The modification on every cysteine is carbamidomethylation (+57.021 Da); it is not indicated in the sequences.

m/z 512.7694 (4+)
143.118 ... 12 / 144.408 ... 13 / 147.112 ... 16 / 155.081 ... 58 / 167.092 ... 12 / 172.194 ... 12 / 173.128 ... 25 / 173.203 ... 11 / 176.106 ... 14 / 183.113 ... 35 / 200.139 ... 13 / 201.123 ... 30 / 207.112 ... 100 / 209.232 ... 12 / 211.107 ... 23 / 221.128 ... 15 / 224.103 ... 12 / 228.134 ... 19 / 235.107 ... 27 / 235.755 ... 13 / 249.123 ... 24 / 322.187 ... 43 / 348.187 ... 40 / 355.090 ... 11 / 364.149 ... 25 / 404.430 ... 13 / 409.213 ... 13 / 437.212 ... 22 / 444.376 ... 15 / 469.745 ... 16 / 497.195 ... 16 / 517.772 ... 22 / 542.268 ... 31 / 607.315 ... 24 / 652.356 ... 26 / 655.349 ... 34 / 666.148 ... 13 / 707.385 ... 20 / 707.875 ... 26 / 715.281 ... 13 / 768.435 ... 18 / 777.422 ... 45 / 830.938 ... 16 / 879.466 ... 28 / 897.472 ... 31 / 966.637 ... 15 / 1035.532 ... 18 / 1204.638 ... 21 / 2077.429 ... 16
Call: GPSFEVQVGLHELLGHGSGK
Match confidence: very strong
Mods: none; Elemental formula: C91H142N26O28; Monoisotopic mass: 2047.0487 Da; Error: -0.1 ppm; Bond coverage: 10 of 19; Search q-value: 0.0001; Source protein: Dipeptidyl peptidase 3 (DPP3, A0A671VIP8); Species: Sparus aurata; Neutral mass: 2047.048 Da; Order taken from the database: G1-P2, S3-Q7, G9-L10, G15-H16, G17-G19
Peak labels: y1 at 147.112, b2 at 155.081, b3-H2O at 224.103, y4 at 348.187, internal SFE at 364.149, internal GLHE at 437.212, y10(2+) at 517.772, y6 at 542.268, y13(2+) at 652.356, y7 at 655.349, y14-H2O(2+) at 707.385, y14-NH3(2+) at 707.875, y8 at 768.435, y9 at 897.472, y12 at 1204.638

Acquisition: Sample organism: Sparus aurata. Sample conditions: material: liver; trial: overcrowding; time: 54 days. Proteins were cut into peptides with trypsin. The measurements were made on Q Exactive.